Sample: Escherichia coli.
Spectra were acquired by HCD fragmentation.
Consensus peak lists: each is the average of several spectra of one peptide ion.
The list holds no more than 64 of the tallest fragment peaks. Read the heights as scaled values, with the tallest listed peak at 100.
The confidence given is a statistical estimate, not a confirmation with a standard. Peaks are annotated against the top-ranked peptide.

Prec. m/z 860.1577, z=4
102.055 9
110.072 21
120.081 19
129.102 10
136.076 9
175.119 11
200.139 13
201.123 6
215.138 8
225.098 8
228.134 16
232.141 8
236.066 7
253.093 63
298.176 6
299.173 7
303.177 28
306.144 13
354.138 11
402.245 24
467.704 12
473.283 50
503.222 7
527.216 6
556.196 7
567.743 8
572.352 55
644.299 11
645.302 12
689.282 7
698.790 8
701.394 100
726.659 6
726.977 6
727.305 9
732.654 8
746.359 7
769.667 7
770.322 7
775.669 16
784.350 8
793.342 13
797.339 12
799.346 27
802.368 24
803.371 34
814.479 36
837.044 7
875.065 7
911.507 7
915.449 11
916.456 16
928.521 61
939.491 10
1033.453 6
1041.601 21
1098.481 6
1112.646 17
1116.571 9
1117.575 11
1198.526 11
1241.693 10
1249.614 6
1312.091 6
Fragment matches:
102.055,immonium E
110.072,immonium H
120.081,immonium F
175.119,y1
200.139,int(LN-28)
225.098,a2
228.134,int(LN)
232.141,y2
253.093,b2
299.173,int(ALN)
303.177,y3
354.138,b3
402.245,y4
467.704,b8(2+)
473.283,y5
503.222,b9(2+)
556.196,b5
567.743,b10(2+)
572.352,y6
698.790,b12(2+)
701.394,y7
727.305,b13(2+)
797.339,b7
814.479,y8
928.521,y9
1041.601,y10
1112.646,y11
1241.693,y12
Rank 1: DHTSDQLHAEFDGKEN(deam)EELEALNIEVAVAGR
Probability: 99%
Modifications: deamidation on N16 | Source protein: Lysine--tRNA ligase (lysS, P0A8N3) | Location: 43-73